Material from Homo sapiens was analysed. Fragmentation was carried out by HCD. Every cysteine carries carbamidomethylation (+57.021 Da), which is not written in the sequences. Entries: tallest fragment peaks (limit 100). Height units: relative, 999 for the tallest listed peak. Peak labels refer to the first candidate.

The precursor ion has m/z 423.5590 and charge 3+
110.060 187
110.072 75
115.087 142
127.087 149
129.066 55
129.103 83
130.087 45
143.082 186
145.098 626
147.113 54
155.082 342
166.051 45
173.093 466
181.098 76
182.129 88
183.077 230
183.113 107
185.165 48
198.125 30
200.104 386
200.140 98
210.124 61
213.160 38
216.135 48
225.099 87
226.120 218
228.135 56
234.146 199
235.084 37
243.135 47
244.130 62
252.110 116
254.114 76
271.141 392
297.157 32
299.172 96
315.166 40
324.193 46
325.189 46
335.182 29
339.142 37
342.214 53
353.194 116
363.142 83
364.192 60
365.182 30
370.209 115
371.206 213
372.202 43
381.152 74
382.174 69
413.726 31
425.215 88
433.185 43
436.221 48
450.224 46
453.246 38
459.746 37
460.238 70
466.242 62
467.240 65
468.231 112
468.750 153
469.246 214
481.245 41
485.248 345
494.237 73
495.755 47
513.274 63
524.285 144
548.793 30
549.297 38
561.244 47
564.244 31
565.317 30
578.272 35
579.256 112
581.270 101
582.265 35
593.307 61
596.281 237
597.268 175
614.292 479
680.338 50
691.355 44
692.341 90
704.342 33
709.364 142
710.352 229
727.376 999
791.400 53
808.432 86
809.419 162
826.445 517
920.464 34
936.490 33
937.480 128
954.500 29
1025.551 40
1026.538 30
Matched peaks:
147.113 y1 +K
234.146 y2 +S
371.206 y3 +H
485.248 y4 +N
614.292 y5 +E
727.376 y6 +L
364.192 y6^2
826.445 y7 +V
413.726 y7^2
954.500 y8 +Q
1025.551 y9 +A
513.274 y9^2
548.793 y10^2 +A
173.093 b2 +AT
244.130 b3 +A
315.166 b4 +A
129.103 y1-H2O
130.087 y1-NH3
353.194 y3-H2O
467.240 y4-H2O
596.281 y5-H2O
597.268 y5-NH3
709.364 y6-H2O
710.352 y6-NH3
808.432 y7-H2O
809.419 y7-NH3
936.490 y8-H2O
937.480 y8-NH3
468.750 y8-H2O^2
469.246 y8-NH3^2
155.082 b2-H2O
226.120 b3-H2O
297.157 b4-H2O
425.215 b5-H2O
524.285 b6-H2O
145.098 a2
216.135 a3
115.087 AA-CO internal
143.082 AA internal
185.165 VL-CO internal
200.104 AQ internal
200.140 QV-CO internal
213.160 VL internal
225.099 HS internal
228.135 QV internal
243.135 LE internal
252.110 NH internal
271.141 AAQ internal
299.172 AQV internal
339.142 NHS internal
363.142 ENH-H2O internal
370.209 AAQV internal
381.152 ENH internal
494.237 LENH internal
110.072 immonium H
549.297 y10^2 isotope
Leading candidate: ATAAQVLENHSK
Conf.: 99%
PTMs: none; Elemental formula: C53H89N17O19; Monoisotopic mass: 1267.6521 Da; Precursor error: +2.4 ppm; Explained intensity: 77%; Cleavages seen: 10 of 11; Protein: TBC1 domain family member 22B (TBC1D22B, Q9NU19); Taxon: Homo sapiens; Observed mass: 1267.655 Da; Order taken from the database: A1-T2